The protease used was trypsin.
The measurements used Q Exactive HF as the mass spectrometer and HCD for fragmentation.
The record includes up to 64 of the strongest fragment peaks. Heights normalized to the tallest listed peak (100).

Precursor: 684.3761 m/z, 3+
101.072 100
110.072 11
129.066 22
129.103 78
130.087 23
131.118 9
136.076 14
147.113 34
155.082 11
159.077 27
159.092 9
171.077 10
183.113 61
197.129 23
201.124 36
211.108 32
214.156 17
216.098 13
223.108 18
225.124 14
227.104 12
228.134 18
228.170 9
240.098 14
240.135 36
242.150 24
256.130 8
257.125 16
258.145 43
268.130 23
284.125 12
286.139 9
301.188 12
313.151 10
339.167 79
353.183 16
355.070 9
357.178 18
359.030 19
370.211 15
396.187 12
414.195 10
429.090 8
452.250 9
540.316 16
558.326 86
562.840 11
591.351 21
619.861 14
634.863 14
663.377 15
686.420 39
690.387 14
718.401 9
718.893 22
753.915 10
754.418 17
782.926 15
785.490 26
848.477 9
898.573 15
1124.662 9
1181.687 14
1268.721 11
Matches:
1) E[Carbamidomethyl]VQLQQSGPELVKPGASVK	20%
2) [Carbamidomethyl]-EVQLQQSGPELVKPGASVK	15%
The site of the modification is ambiguous.
Neutral mass: 2050.106 Da
Matched peaks (first sequence): {"imm(Q)": 101.072, "y6": 558.326, "y1-H2O": 129.103, "a2": 258.145, "y7": 686.420, "y1": 147.113, "a1": 159.077, "y8": 785.490, "y1-NH3": 130.087, "b2-H2O": 268.130, "y12 2+": 591.351, "y15-NH3 2+": 754.418, "y6-H2O": 540.316, "y9": 898.573, "int QLQ": 370.211, "y13 2+": 634.863, "y12": 1181.687, "y14-NH3 2+": 690.387, "int GAS": 216.098, "b3-H2O": 396.187, "int GPE": 284.125, "y13": 1268.721, "y11 2+": 562.840, "b3": 414.195, "int PGAS": 313.151, "y15-H2O 2+": 753.915, "y11": 1124.662, "y2-H2O": 228.170, "b2": 286.139}